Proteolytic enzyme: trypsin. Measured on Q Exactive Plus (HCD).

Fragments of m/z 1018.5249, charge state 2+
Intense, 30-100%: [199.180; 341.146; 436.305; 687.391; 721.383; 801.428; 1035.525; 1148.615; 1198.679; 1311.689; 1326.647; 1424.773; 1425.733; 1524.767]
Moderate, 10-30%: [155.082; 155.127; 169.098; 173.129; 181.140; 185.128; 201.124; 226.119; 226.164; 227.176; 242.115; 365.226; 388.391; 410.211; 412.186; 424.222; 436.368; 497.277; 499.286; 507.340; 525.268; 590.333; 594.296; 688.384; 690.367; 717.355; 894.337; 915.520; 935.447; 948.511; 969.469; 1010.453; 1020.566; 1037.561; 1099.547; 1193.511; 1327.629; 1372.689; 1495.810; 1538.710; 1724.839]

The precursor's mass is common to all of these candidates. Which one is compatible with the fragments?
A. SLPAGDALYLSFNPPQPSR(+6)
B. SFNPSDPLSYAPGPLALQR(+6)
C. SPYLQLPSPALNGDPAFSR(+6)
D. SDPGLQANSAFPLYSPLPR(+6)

It is A, SLPAGDALYLSFNPPQPSR(+6).

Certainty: 0.90
Marked peaks: 173.129 is a2+ | 181.140 is y1+ | 201.124 is b2+ | 226.119 is PAG internal | 341.146 is PAGD internal | 365.226 is y3+ | 412.186 is PAGDA internal | 525.268 is PAGDAL internal | 590.333 is y5+ | 594.296 is b7-H2O+ | 687.391 is y6+ | 801.428 is y7+ | 948.511 is y8+ | 1035.525 is y9+ | 1148.615 is y10+ | 1311.689 is y11+ | 1424.773 is y12+ | 1495.810 is y13+